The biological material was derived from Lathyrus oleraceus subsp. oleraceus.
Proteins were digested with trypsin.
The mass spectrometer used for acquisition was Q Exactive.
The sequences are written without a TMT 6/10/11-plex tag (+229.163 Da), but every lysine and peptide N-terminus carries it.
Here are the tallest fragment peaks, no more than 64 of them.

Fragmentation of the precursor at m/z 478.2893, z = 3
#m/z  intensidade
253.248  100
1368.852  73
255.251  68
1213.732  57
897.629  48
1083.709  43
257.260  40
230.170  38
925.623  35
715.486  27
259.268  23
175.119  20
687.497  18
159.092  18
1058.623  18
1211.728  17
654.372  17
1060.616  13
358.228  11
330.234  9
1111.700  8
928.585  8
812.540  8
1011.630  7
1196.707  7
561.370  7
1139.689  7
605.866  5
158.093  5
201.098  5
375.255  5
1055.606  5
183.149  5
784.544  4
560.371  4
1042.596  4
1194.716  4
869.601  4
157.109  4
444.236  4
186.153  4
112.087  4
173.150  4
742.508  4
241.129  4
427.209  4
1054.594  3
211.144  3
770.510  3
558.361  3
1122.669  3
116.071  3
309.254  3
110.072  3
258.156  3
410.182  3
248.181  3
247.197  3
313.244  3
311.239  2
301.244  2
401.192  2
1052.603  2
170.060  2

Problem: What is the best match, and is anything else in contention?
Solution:
  QKPIWM(+15.99)R (0.99)

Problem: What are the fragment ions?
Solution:
| m/z | ion |
|---|---|
| 897.629 | a_4 |
| 1083.709 | a_5 |
| 230.170 | intact tag |
| 925.623 | b_4 |
| 715.486 | b_2 |
| 175.119 | y_1 |
| 687.497 | a_2 |
| 159.092 | imm. W |
| 654.372 | y_5-CH4SO |
| 358.228 | b_1 |
| 330.234 | a_1 |
| 1111.700 | b_5 |
| 812.540 | b_3 |
| 1011.630 | y_6-CH4SO |
| 158.093 | y_1-NH3 |
| 784.544 | a_3 |
| 157.109 | y_1-H2O |
| 444.236 | y_3-CH4SO |
| 112.087 | imm. R-NH3 |
| 258.156 | y_2-CH4SO |

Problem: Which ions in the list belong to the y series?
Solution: y1.

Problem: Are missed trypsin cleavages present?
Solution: No site was missed.

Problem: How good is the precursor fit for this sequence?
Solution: From the calculated m/z, 478.2882, an error of +2.4 ppm follows.

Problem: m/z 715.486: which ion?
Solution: That peak, m/z 715.486, is b_2: the first 2 residues (QK), charge 1+.